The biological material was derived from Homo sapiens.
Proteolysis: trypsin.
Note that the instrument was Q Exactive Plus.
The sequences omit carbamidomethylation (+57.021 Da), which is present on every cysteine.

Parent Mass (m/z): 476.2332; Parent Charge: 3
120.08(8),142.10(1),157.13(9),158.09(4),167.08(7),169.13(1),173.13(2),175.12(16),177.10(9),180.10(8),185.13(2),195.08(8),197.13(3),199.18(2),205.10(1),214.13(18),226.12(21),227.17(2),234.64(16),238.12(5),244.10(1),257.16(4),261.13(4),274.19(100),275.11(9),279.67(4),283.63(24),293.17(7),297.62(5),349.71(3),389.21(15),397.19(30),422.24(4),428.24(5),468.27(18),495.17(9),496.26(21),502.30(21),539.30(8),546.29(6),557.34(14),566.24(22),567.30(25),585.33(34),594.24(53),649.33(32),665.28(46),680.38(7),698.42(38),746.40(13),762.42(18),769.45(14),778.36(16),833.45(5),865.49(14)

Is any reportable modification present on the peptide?
Yes. To be listed: phosphorylation on S3 and oxidation on M8.

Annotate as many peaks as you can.
y1 +R 175.12 | y2 +V 274.19 | y3 +D 389.21 | y4 +L 502.30 | y5 +M[+15.9949] 649.33 | y6 +L 762.42 | y7 +A 833.45 | b2 +RG 214.13 | b4 +S[+79.9663]N 495.17 | b5 +V 594.24 | b5^2+ 297.62 | b6 +A 665.28 | b7 +L 778.36 | y1-NH3 158.09 | y2-NH3 257.16 | y5-CH4SO 585.33 | y6-CH4SO 698.42 | y7-CH4SO 769.45 | b4-H3PO4 397.19 | b5-H3PO4 496.26 | b6-H3PO4 567.30 | b7-H3PO4 680.38 | a5 566.24 | int AL-CO 157.13 | int AL 185.13 | int LM[+15.9949] 261.13

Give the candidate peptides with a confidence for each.
RGS[+79.9663]NVALM[+15.9949]LDVR
Chance of being right: 0.99